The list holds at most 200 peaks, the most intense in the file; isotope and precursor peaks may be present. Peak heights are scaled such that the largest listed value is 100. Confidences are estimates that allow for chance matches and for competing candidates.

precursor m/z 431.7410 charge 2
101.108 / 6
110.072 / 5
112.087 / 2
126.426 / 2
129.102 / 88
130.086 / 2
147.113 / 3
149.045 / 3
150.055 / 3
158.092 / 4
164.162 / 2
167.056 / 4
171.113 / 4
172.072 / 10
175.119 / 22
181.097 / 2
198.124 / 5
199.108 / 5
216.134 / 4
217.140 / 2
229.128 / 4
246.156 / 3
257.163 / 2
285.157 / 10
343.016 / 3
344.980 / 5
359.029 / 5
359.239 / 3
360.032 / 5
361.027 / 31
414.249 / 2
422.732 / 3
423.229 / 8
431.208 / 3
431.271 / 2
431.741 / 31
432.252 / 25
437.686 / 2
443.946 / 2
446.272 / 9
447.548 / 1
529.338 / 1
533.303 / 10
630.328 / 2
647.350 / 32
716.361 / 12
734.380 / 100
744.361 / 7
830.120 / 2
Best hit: KSNSSIAR 99%
PTMs: none
Elemental formula: C34H63N13O13
Precursor mass error: +0.7 ppm
Cleavages seen: 7 of 7
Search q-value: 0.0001
Protein match: Putative acyl--CoA ligase YdaB (ydaB, P96575)
Residues: 189-196
Protein's organism: Bacillus subtilis
Marked peaks: [(734.380, "y7"), (647.350, "y6"), (431.741, "precursor^2"), (175.119, "y1"), (533.303, "y5"), (446.272, "y4"), (423.229, "precursor-NH3^2"), (101.108, "a1"), (199.108, "b2-NH3"), (198.124, "b2-H2O"), (229.128, "y2-NH3"), (216.134, "b2"), (158.092, "y1-NH3"), (246.156, "y2"), (422.732, "precursor-H2O^2"), (359.239, "y3"), (112.087, "immonium R-NH3")]

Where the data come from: Source species: Bacillus subtilis subsp. subtilis str. 168. Sample details: strain: 168. The peptides come from proteins digested with trypsin. These spectra were measured on Q Exactive.